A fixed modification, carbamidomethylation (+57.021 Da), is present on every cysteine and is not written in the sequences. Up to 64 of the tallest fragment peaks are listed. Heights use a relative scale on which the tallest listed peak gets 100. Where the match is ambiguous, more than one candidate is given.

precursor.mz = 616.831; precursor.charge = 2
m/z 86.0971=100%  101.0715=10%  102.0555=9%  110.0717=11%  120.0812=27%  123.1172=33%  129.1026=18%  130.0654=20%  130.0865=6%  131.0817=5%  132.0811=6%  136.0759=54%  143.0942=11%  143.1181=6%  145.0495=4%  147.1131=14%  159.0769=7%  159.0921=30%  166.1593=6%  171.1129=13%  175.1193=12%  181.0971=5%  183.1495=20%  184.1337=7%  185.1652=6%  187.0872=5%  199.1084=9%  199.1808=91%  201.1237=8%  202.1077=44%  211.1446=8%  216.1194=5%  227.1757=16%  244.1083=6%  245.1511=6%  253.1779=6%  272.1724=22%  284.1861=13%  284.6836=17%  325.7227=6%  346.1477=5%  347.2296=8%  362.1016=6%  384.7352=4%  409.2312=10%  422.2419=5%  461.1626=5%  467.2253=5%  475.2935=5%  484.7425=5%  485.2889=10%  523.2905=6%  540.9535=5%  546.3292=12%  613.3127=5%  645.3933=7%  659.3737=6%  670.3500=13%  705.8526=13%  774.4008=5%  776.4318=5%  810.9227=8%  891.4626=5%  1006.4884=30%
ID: LIDDMVAQSLK - 99%
Formula: C53H93N13O18S; Cleavages seen: 8 of 10; Protein: Isocitrate dehydrogenase [NADP] (Esi_0048_0101, D7G2Q2); Residues: 291-301; Taxon: Ectocarpus siliculosus
Ions assigned: 86.0971 (immonium L/I), 101.0715 (immonium Q), 129.1026 (y1-18), 130.0865 (y1-17), 147.1131 (y1), 199.1808 (a2), 227.1757 (b2), 347.2296 (y3), 362.1016 (internal-DDM), 475.2935 (y4), 546.3292 (y5), 645.3933 (y6), 776.4318 (y7), 891.4626 (y8), 1006.4884 (y9)
Probably co-isolated: TPPAGVFYQGWSATPIANGSLGHDIHHPR, charge 5, m/z 617.51; its peaks: 175.1193 (y1), 199.1084 (b2), 272.1724 (y2), 409.2312 (y3), 523.2905 (b6), 659.3737 (y5), 774.4008 (y6)

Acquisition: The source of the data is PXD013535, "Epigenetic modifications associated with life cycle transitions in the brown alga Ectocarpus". The material is from Ectocarpus siliculosus. Proteins were subjected to digestion with trypsin. MS/MS on Q Exactive HF-X, fragmentation by HCD.